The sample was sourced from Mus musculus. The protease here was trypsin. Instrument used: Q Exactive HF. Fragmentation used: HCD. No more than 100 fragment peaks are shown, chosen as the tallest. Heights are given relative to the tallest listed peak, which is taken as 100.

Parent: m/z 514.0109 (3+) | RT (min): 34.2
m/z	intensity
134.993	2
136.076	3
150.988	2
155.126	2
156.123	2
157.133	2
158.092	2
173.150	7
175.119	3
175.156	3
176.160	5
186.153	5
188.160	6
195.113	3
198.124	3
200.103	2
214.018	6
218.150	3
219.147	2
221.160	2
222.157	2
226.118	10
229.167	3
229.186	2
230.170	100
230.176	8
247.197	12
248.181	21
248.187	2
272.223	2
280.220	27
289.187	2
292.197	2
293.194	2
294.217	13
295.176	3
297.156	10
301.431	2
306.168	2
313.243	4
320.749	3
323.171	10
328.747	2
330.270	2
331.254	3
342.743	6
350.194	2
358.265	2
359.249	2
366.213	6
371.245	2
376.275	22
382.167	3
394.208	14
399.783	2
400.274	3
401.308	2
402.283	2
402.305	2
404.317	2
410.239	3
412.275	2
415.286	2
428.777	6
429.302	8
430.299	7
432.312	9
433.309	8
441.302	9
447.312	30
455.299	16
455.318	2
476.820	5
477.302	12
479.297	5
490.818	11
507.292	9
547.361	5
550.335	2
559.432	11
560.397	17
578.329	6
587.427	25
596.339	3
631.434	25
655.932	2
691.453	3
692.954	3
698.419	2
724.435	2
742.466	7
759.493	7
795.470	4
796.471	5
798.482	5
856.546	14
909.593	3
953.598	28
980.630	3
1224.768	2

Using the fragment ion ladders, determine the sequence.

A neutral mass of 1539.011 Da follows from the precursor at m/z 514.0109 with charge 3+.

y series, reading in from the C-terminus, initial value water plus a proton (19.018):
y1 376.275: +357.257 = K(+229.16)
y2 447.312: +71.037 = A
y3 560.397: +113.085 = L/I
y4 631.434: +71.037 = A
y5 759.493: +128.059 = Q
y6 856.546: +97.053 = P
y7 953.598: +97.052 = P
Step from the last y ion to MH+: 586.42 = K(+229.16) with the terminal +229.16

Stepping through the b ions from the N-terminus, beginning from a proton (1.007):
b1 587.427: +586.420 = K(+229.16) with the terminal +229.16
b ion 909.593: +322.166 = a gap, not read here
b ion 980.630: +71.037 = A
Remaining mass between the last b ion and MH+ - H2O: 541.38 = a gap, not read here

The spectrum matches (+229.16)-K(+229.16)PPQALAK(+229.16), whose calculated mass is 1539.012 Da. The steps do not tell L from I, so the letters chosen there are not shown by the ladders.

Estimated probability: 99%
Matched peaks: [(376.28, "y1"), (447.31, "y2"), (560.40, "y3"), (631.43, "y4"), (759.49, "y5"), (856.55, "y6"), (428.78, "y6(2+)"), (953.60, "y7"), (477.30, "y7(2+)"), (587.43, "b1"), (294.22, "b1(2+)"), (342.74, "b2(2+)"), (909.59, "b4"), (455.30, "b4(2+)"), (980.63, "b5"), (490.82, "b5(2+)"), (547.36, "b6(2+)"), (358.27, "y1-18"), (359.25, "y1-17"), (429.30, "y2-18"), (742.47, "y5-17"), (559.43, "a1"), (297.16, "int PQA"), (323.17, "int PPQ"), (394.21, "int PPQA"), (410.24, "int PQAL"), (507.29, "int PPQAL"), (578.33, "int PPQALA"), (230.17, "cleaved tag")]